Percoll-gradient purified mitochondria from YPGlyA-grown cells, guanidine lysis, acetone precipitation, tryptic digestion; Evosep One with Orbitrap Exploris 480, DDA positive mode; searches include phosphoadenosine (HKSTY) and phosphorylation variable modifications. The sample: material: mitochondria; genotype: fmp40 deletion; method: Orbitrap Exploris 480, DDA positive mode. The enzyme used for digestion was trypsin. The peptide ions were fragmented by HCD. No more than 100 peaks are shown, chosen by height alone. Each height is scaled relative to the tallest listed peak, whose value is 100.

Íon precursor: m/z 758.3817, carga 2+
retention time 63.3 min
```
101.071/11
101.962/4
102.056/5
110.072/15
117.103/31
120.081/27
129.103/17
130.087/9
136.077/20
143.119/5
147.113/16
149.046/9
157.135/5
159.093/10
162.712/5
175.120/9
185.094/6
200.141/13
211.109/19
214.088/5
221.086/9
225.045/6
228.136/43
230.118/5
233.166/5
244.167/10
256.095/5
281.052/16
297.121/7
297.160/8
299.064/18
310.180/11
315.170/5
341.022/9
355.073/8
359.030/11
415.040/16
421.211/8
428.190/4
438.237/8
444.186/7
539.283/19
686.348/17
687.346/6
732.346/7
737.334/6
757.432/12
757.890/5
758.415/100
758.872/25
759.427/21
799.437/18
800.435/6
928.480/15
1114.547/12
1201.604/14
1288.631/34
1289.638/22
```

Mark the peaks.
y1	147.113
y2	310.180
y3	438.237
y4	539.283
y5	686.348
y6	799.437
y7	928.480
y8	1114.547
y9	1201.604
y10	1288.631
b2	228.136
b3	315.170
y1-H2O	129.103
y1-NH3	130.087
y3-NH3	421.211
b2-NH3	211.109
b3-H2O	297.160
a2	200.141
imm Q	101.071
imm E	102.056
imm F	120.081
imm Y	136.077
imm W	159.093
y5 13C	687.346
y6 13C	800.435
y10 13C	1289.638

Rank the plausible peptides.
VQSSWELFTQYK
P(correct): 0.99

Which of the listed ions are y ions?
y1, y2, y3, y4, y5, y6, y7, y8, y9 and y10.

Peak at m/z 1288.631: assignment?
The signal at m/z 1288.631 corresponds to y10, namely the last 10 residues (SSWELFTQYK), charge 1+.